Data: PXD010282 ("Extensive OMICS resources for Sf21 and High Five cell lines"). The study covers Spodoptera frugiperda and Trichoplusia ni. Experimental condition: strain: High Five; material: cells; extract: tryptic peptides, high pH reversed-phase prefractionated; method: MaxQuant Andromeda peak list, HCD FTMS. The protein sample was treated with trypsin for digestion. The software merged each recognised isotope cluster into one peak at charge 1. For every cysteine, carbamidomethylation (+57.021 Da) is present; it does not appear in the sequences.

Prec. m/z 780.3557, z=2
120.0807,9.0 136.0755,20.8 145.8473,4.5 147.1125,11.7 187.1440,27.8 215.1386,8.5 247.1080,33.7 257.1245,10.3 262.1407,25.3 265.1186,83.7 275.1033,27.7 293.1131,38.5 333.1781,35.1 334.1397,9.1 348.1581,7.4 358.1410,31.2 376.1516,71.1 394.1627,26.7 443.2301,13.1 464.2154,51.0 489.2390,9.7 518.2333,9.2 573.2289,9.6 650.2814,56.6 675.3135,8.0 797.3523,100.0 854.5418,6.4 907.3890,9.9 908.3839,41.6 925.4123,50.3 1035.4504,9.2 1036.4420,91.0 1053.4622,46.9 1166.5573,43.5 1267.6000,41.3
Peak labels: 147.1125 -> y1 +K; 262.1407 -> y2 +D; 333.1781 -> y3 +A; 464.2154 -> y4 +M; 650.2814 -> y6 +GE; 797.3523 -> y7 +F; 925.4123 -> y8 +Q; 1053.4622 -> y9 +Q; 1166.5573 -> y10 +L; 1267.6000 -> y11 +T; 293.1131 -> b2 +EY; 394.1627 -> b3 +T; 907.3890 -> y8-H2O; 908.3839 -> y8-NH3; 1035.4504 -> y9-H2O; 1036.4420 -> y9-NH3; 518.2333 -> y9-H2O²⁺; 275.1033 -> b2-H2O; 376.1516 -> b3-H2O; 489.2390 -> b4-H2O; 265.1186 -> a2; 187.1440 -> int TL-CO; 215.1386 -> int TL; 257.1245 -> int QQ; 334.1397 -> int FGE; 120.0807 -> imm F; 136.0755 -> imm Y
Proposed sequence: EYTLQQFGEMADK (near certain, 99%)
Molecular formula: C68H102N16O24S; Calculated mass: 1558.6974 Da; Mass error: -0.3 ppm; Backbone bonds with an ion: 10 of 12; Observed mass: 1558.697 Da